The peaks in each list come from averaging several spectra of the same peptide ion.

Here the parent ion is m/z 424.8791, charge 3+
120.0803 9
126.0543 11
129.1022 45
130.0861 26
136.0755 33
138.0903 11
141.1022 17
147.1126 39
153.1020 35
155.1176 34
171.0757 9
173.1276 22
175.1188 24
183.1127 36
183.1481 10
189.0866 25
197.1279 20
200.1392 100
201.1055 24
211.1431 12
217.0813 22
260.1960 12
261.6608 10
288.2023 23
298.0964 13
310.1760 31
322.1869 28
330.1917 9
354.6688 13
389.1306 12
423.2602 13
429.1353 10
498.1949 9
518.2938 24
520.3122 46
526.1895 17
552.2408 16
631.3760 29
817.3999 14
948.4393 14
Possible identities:
1. NLPMC[Carbamidomethyl]HPLYK | 99%
Modified residues: carbamidomethylation on C5
Monoisotopic mass: 1271.6155 Da
Intensity explained: 44%
Species: Homo sapiens
Order not shown by the fragments: N1-P3, C5-H6
Interpreted peaks: 200.1392 a2, 520.3122 y4, 129.1022 y1-H2O, 147.1126 y1, 136.0755 imm(Y), 310.1760 y2, 130.0861 y1-NH3, 526.1895 int. PMC[Carbamidomethyl]H, 817.3999 y6, 948.4393 y7, 423.2602 y3, 389.1306 int. PMC[Carbamidomethyl], 429.1353 int. MC[Carbamidomethyl]H

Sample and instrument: Source organism: Homo sapiens. The peptide ions were fragmented by HCD.